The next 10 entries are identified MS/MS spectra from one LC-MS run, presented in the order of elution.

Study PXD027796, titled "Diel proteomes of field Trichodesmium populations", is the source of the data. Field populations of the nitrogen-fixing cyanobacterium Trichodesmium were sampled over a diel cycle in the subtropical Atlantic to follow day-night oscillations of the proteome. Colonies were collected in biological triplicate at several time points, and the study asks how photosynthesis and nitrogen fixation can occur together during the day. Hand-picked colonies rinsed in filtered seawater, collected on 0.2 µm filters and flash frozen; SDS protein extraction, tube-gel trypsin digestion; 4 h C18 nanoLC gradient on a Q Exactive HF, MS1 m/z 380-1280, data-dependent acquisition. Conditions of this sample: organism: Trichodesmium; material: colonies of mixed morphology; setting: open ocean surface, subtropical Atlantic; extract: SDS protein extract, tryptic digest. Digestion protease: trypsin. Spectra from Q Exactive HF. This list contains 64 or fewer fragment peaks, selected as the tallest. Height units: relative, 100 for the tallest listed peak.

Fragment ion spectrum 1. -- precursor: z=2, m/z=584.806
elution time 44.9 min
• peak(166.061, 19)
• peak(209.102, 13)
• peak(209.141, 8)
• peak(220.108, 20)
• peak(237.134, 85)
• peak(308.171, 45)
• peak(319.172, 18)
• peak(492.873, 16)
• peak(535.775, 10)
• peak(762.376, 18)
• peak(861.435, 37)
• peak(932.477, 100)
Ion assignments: {"319.172": "y3", "762.376": "y7", "861.435": "y8", "932.477": "y9", "237.134": "b2", "308.171": "b3", "209.141": "a2", "209.102": "int(HA)"}
Proposed peptides:
  VHAVNITDGSR 90%
Intensity explained: 83%

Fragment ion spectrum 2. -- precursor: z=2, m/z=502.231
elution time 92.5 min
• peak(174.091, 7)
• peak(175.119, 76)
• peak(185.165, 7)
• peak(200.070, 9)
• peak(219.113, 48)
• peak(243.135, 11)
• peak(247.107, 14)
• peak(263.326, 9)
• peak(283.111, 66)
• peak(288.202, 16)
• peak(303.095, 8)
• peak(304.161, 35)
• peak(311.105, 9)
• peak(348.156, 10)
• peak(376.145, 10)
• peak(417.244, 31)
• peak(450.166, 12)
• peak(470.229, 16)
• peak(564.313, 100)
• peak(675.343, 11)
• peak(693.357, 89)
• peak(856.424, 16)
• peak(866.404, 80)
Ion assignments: {"175.119": "y1", "304.161": "y2", "417.244": "y3", "564.313": "y4", "693.357": "y5", "856.424": "y6", "311.105": "b2", "675.343": "y5-H2O", "247.107": "b2-CH4SO", "283.111": "a2", "470.229": "precursor-CH4SO++", "243.135": "int(IE)"}
Proposed peptides:
  M[+15.9949]YEFIER 99%
Intensity explained: 69%

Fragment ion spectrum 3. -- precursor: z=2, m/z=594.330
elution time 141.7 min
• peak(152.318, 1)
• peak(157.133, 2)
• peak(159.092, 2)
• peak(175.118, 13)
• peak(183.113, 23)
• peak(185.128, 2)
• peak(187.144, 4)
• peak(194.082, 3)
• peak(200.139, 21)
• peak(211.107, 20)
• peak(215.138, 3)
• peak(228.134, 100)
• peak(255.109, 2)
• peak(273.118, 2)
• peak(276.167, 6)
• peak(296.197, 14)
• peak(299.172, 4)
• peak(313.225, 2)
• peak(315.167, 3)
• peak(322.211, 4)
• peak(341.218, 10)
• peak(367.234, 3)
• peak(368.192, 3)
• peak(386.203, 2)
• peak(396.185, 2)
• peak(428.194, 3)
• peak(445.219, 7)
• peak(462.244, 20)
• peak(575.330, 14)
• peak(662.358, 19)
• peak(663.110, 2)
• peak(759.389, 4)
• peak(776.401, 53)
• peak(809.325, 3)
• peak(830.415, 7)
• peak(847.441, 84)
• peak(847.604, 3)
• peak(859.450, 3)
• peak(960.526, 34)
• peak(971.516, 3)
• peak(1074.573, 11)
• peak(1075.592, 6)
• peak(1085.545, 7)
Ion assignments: {"175.118": "y1", "276.167": "y2", "462.244": "y3", "575.330": "y4", "662.358": "y5", "776.401": "y6", "847.441": "y7", "960.526": "y8", "1074.573": "y9", "228.134": "b2", "341.218": "b3", "445.219": "y3-NH3", "830.415": "y7-NH3", "211.107": "b2-NH3", "200.139": "a2", "313.225": "a3", "157.133": "int(IA-CO)", "185.128": "int(IA)", "255.109": "int(ANS-H2O)", "273.118": "int(ANS)", "299.172": "int(NIA)", "315.167": "int(NSI)", "386.203": "int(IANS)", "159.092": "Imm-W"}
Proposed peptides:
  LNIANSIWTR 99%
Intensity explained: 83%

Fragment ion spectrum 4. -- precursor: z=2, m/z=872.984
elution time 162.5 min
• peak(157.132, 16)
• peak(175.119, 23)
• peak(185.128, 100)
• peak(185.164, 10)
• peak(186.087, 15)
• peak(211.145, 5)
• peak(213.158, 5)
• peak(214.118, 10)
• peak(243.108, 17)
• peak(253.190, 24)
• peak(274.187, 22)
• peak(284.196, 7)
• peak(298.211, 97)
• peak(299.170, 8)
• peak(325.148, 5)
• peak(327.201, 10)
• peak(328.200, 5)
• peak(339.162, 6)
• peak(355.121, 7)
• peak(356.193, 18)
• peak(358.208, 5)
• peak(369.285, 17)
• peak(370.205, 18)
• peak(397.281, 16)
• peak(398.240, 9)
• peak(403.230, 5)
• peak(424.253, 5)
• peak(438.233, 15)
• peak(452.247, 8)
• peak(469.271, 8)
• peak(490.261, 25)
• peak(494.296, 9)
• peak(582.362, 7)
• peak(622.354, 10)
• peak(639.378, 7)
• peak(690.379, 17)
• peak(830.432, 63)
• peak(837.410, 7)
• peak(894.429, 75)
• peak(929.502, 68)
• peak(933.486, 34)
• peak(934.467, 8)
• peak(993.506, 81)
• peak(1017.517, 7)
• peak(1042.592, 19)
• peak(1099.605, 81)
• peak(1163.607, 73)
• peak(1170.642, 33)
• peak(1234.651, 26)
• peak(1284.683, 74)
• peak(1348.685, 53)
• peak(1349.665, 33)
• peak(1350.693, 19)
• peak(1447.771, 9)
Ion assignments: {"175.119": "y1", "274.187": "y2", "403.230": "y3", "490.261": "y4", "690.379": "y6", "837.410": "y7", "894.429": "y8", "993.506": "y9", "1163.607": "y11", "1234.651": "y12", "1348.685": "y13", "1447.771": "y14", "185.128": "b2", "298.211": "b3", "397.281": "b4", "582.362": "b6", "639.378": "b7", "830.432": "y8-CH4SO", "929.502": "y9-CH4SO", "1042.592": "y10-CH4SO", "1099.605": "y11-CH4SO", "1170.642": "y12-CH4SO", "1284.683": "y13-CH4SO", "494.296": "b5-NH3", "622.354": "b7-NH3", "157.132": "a2", "369.285": "a4", "185.164": "int(LV-CO)", "186.087": "int(NA)", "213.158": "int(LV)", "214.118": "int(VN)", "243.108": "int(NAG)", "284.196": "int(ALV)", "327.201": "int(LVN)", "356.193": "int(NAGI)", "398.240": "int(ALVN)"}
Proposed peptides:
  IALVNAGIVGM[+15.9949]TVSEVR 99%
Intensity explained: 84%

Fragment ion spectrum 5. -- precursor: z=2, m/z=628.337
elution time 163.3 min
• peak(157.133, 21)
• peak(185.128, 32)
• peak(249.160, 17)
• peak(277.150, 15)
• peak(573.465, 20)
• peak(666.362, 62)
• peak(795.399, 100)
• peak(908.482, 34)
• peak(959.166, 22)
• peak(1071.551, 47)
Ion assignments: {"666.362": "y6", "795.399": "y7", "908.482": "y8", "1071.551": "y9", "185.128": "b2", "157.133": "a2"}
Proposed peptides:
  LAYLETVFGSR 90%
Intensity explained: 80%

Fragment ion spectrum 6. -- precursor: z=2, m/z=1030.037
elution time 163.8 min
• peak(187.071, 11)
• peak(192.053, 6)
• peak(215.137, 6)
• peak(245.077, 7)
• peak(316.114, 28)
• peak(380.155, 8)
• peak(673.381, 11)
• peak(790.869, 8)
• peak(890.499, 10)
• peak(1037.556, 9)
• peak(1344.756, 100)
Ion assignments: {"890.499": "y10", "1037.556": "y11", "1344.756": "y14", "187.071": "b2", "316.114": "b3", "215.137": "int(LT)", "245.077": "int(DE)"}
Proposed peptides:
  ADELTGQPPIFGGSTGGLLTK 90%
Intensity explained: 84%

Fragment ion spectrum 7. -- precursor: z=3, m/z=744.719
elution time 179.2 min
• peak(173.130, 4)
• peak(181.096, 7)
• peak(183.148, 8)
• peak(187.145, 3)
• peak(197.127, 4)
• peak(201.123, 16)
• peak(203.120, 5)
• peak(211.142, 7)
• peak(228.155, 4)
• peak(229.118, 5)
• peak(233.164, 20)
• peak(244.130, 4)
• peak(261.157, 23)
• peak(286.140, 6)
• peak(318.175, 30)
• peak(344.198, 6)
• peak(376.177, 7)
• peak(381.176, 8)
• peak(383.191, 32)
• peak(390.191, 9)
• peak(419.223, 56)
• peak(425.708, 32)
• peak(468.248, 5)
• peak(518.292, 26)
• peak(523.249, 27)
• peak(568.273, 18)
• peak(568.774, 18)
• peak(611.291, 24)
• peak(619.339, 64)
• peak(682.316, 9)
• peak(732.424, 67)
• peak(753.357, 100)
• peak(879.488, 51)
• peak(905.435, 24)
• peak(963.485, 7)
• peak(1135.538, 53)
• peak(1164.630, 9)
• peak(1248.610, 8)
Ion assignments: {"261.157": "y2", "318.175": "y3", "419.223": "y4", "518.292": "y5", "619.339": "y6", "732.424": "y7", "879.488": "y8", "1164.630": "y11", "244.130": "y2-NH3", "203.120": "a2", "173.130": "int(TV-CO)", "183.148": "int(PL-CO)", "201.123": "int(TV)", "211.142": "int(PL)", "229.118": "int(DI)", "286.140": "int(LGD)", "383.191": "int(PLGD)"}
Proposed peptides:
  VMPMEQAAPLGDIFITVTGNK 90%
Intensity explained: 51%

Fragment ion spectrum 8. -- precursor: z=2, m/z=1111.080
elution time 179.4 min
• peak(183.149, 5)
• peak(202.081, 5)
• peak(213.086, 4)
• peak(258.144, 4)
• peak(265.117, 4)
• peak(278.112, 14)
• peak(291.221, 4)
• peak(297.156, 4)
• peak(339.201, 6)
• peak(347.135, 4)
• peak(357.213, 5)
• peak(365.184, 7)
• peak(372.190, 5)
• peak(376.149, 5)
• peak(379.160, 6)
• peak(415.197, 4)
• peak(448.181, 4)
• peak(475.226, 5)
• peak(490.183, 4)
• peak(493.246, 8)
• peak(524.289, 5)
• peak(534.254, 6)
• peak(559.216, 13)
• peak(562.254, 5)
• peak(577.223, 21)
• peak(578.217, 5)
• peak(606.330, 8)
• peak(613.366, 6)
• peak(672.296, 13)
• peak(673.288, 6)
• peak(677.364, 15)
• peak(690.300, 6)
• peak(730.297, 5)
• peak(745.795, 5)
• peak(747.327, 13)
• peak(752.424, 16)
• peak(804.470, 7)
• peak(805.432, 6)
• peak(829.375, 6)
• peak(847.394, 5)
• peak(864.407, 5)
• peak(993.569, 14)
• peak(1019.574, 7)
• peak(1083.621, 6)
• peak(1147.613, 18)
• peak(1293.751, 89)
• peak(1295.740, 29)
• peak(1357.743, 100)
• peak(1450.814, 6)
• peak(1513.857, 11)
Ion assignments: {"365.184": "y3", "493.246": "y4", "606.330": "y5", "677.364": "y6", "805.432": "y7", "1147.613": "y11", "1357.743": "y13", "1513.857": "y15", "864.407": "b8", "613.366": "y6-CH4SO", "1083.621": "y11-CH4SO", "1293.751": "y13-CH4SO", "213.086": "b2-H2O", "376.149": "b3-H2O", "577.223": "b5-H2O", "578.217": "b5-NH3", "690.300": "b6-H2O", "747.327": "b7-H2O", "847.394": "b8-NH3", "202.081": "int(NS)", "258.144": "int(SLG)", "265.117": "int(TY)", "278.112": "int(YN)", "357.213": "int(SLGV)", "372.190": "int(NSLG)", "379.160": "int(TYN)"}
Proposed peptides:
  ETYNSLGVPIAATVQAIQAM[+15.9949]K 90%
Intensity explained: 68%

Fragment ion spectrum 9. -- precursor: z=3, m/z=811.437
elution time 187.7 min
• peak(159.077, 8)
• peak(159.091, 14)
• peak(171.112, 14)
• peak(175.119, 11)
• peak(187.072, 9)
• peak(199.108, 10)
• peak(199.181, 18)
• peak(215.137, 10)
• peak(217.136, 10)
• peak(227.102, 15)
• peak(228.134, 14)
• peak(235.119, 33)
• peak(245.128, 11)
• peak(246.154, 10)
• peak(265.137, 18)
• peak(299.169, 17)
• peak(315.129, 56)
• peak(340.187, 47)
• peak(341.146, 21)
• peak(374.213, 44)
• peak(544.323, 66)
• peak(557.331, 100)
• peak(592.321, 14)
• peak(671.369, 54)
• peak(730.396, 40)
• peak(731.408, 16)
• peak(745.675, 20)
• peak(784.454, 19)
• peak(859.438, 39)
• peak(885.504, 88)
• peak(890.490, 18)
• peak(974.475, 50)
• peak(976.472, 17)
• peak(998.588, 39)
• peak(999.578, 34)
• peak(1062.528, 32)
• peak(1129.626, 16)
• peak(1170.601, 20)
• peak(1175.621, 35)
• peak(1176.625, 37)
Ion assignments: {"557.331": "y5", "671.369": "y6", "784.454": "y7", "885.504": "y8", "998.588": "y9", "1129.626": "y10", "187.072": "b2", "315.129": "b3", "1062.528": "b10", "1175.621": "b11", "159.077": "a2", "299.169": "int(GIQ)", "340.187": "int(PEI)", "341.146": "int(NPE)", "592.321": "int(PHPFI)", "1176.625": "b11 M+1"}
Proposed peptides:
  GEQVPHPFIGIQMITLNPEIAK 90%
Intensity explained: 52%

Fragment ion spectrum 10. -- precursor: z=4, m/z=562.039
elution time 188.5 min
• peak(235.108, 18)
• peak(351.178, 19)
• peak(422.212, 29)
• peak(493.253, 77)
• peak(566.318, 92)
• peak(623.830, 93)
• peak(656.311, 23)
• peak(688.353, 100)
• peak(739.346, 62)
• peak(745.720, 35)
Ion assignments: {"566.318": "y9++", "623.830": "y10++", "688.353": "y11++", "351.178": "b3", "422.212": "b4", "493.253": "b5", "656.311": "b6", "739.346": "b7-H2O", "235.108": "int(AY)"}
Proposed peptides:
  NVHAAYTLEDFVQSLERPR 90%
Intensity explained: 94%